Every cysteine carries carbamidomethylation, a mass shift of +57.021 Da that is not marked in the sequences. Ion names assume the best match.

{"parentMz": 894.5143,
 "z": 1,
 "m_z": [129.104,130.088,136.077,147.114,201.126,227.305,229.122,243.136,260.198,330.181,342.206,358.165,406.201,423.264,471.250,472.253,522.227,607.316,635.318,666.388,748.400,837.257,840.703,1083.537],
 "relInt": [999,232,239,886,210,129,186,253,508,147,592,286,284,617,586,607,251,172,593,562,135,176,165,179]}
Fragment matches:
m/z 147.114: y1 +K
m/z 260.198: y2 +I
m/z 423.264: y3 +Y
m/z 666.388: y5 +SR
m/z 229.122: b2 +(+42.01)-SV
m/z 472.253: b4 +SR
m/z 635.318: b5 +Y
m/z 748.400: b6 +I
m/z 129.104: y1-H2O
m/z 201.126: a2
m/z 607.316: a5
m/z 136.077: imm(Y)
Best candidate: (+42.01)-SVSRYIK
Estimated confidence: almost certain, 99%
Not ruled out: none
Mods: acetylation on the N-terminus; Error: +11.1 ppm; Matched intensity: 64%; Backbone bonds with an ion: 4 of 6

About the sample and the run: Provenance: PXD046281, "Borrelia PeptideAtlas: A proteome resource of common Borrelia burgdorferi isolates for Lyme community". The sample is from Borreliella burgdorferi. The sample: strain: B31; time: stationary phase; method: Q Exactive.